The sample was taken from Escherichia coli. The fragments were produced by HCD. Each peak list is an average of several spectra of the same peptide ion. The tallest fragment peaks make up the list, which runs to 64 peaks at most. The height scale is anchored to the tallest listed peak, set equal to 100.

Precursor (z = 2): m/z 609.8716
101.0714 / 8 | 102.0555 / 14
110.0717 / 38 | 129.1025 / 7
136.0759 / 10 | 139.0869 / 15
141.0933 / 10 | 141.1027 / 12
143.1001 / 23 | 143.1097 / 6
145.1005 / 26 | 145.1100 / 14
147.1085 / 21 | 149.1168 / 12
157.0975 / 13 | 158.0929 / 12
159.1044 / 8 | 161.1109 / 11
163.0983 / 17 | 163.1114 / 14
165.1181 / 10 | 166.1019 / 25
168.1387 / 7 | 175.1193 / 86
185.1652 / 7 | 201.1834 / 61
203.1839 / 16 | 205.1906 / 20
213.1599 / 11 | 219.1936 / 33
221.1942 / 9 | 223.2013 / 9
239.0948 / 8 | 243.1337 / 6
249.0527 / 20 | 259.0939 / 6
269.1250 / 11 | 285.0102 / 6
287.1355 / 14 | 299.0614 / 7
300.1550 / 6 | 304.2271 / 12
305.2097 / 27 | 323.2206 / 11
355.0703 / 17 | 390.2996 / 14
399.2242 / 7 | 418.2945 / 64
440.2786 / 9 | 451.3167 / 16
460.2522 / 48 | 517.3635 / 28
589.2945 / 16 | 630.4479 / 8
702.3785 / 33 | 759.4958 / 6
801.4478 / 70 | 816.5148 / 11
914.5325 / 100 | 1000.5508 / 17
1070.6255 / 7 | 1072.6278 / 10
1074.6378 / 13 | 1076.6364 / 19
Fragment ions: 102.06 (imm(E)), 158.09 (y1-NH3), 175.12 (y1), 287.14 (y2-NH3), 300.16 (IEG internal), 305.21 (cleaved tag), 390.30 (a1), 399.22 (VIEG internal), 418.29 (b1), 460.25 (y4), 517.36 (b2), 589.29 (y5), 630.45 (b3), 702.38 (y6), 759.50 (b4), 801.45 (y7), 816.51 (b5)
Peptide: [iTRAQ8plex]-IVIEGVER
Assignment confidence: 0.99
Mods: an iTRAQ 8-plex tag on the N-terminus; Formula: C47[13C]7H95N14[15N]O16; Calculated mass: 1217.7286 Da; Explained intensity: 38%; Protein match: UDP-N-acetylglucosamine 1-carboxyvinyltransferase (murA, P0A749); Stretches of unproven order: V6-E7